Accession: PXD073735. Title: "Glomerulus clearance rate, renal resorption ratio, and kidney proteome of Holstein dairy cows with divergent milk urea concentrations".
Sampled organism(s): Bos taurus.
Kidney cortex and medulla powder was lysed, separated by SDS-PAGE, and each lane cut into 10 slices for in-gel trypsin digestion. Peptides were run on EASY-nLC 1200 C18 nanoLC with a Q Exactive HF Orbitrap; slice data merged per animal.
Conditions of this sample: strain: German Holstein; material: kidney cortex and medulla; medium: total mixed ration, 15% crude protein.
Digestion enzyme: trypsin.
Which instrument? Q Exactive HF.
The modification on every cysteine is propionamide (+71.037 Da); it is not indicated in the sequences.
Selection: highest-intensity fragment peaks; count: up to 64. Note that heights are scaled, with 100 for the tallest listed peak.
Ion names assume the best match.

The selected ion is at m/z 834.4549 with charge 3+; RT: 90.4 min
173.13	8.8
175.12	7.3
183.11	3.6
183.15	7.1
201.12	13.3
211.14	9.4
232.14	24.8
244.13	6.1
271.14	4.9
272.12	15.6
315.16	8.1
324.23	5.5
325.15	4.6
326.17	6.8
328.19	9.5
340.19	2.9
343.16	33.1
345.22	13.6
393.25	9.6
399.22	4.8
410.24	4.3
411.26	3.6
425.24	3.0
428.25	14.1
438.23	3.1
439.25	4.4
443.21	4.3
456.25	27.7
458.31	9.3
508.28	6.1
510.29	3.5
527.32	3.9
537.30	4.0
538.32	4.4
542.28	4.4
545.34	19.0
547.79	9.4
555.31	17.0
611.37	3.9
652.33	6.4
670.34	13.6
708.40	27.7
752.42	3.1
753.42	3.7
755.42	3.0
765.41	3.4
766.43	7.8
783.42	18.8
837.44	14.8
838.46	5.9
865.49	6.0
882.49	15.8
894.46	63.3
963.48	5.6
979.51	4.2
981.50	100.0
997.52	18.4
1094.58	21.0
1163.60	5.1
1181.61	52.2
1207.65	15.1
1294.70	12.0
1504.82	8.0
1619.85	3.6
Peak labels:
- 173.13: internal-IS-CO
- 175.12: y1+
- 183.11: internal-IS-H2O
- 183.15: internal-PL-CO
- 201.12: internal-IS
- 211.14: internal-PL
- 232.14: y2+
- 244.13: a3+
- 272.12: b3+
- 315.16: a4+
- 324.23: internal-PLI
- 325.15: b4-H2O+
- 326.17: internal-DPL
- 328.19: internal-IVD
- 343.16: b4+
- 345.22: y3+
- 399.22: internal-AIVD
- 425.24: internal-IVDP
- 428.25: a5+
- 438.23: b5-H2O+
- 439.25: internal-DPLI
- 443.21: internal-DIVD
- 456.25: b5+
- 458.31: y4+
- 527.32: a6+
- 537.30: b6-H2O+
- 545.34: y5+
- 547.79: y10++
- 555.31: b6+
- 611.37: internal-PLISLS
- 652.33: b7-H2O+
- 670.34: b7+
- 708.40: y6+
- 755.42: a8+
- 765.41: b8-H2O+
- 783.42: b8+
- 837.44: y7+
- 882.49: b9+
- 894.46: y8+
- 963.48: y9-H2O+
- 979.51: b10-H2O+
- 981.50: y9+
- 997.52: b10+
- 1094.58: b11+
- 1163.60: y11-H2O+
- 1181.61: y11+
- 1207.65: b12+
- 1294.70: y12+
- 1504.82: y14+
- 1619.85: y15+
Possible identities:
- N(+0.98)GVAIVDIVDPLISLSGEYSIIGR - 0.99
PTMs: deamidation on N1
Stretches of unproven order: N1-V3